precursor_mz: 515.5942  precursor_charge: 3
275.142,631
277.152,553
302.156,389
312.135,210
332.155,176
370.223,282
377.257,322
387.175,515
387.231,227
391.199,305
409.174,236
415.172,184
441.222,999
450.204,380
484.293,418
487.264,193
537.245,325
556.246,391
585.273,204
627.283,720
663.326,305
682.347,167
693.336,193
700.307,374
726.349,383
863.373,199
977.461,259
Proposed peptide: KYIYGGHVADYMK, 99%
Theoretical neutral mass: 1543.7493 Da | Error: +7.4 ppm | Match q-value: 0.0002 | From protein: Predicted protein (F2D1P1) | Residues: 196-208 | Precursor neutral mass: 1543.761 Da | Residues whose order the peaks leave open: K1-Y4, Y11-K13
Peak labels:
- 275.142: b2-NH3+
- 377.257: a3+
- 391.199: internal IYGG
- 415.172: internal YGGH
- 441.222: y3+
- 556.246: y4+
- 627.283: y5+
- 682.347: b6+
- 700.307: y12-NH3++
- 726.349: y6+
- 977.461: y9+

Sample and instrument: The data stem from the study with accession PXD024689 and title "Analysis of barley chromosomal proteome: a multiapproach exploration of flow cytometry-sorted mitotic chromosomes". The sample is from Hordeum vulgare. Digested with trypsin. Instrument | maXis.